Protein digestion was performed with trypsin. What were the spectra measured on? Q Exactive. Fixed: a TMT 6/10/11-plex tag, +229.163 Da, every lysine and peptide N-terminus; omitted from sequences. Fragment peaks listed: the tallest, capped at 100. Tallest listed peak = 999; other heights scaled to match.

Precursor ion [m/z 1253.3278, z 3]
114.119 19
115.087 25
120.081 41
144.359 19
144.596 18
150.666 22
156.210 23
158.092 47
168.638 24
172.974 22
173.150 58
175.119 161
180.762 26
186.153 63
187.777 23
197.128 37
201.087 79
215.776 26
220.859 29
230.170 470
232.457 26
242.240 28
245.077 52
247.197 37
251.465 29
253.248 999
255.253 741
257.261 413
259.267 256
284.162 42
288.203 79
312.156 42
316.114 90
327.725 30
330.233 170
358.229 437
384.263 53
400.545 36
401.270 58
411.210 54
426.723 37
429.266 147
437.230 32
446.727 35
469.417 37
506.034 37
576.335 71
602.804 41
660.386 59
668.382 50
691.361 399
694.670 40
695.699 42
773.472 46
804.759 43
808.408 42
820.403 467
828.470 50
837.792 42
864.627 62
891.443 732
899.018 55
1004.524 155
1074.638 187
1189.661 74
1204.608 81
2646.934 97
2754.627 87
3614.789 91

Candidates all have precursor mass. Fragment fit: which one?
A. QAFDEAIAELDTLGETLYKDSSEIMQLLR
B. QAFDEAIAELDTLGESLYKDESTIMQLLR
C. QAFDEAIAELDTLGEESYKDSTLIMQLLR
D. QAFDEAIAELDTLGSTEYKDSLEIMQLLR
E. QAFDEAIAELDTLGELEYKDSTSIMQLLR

C
Series b and y, matched ions: 12 for A, 12 for B, 15 for C, 12 for D and 12 for E.

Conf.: 0.99
Fragment assignments: {"175.119": "y1+", "288.203": "y2+", "660.386": "y5+", "773.472": "y6+", "1074.638": "y9+", "1189.661": "y10+", "899.018": "y13++", "358.229": "b1+", "429.266": "b2+", "576.335": "b3+", "691.361": "b4+", "820.403": "b5+", "891.443": "b6+", "1004.524": "b7+", "1204.608": "b9+", "158.092": "y1-NH3+", "384.263": "y3-NH3+", "330.233": "a1+", "401.270": "a2+", "201.087": "int. EA", "245.077": "int. DE", "316.114": "int. DEA", "120.081": "imm. F", "230.170": "whole tag"}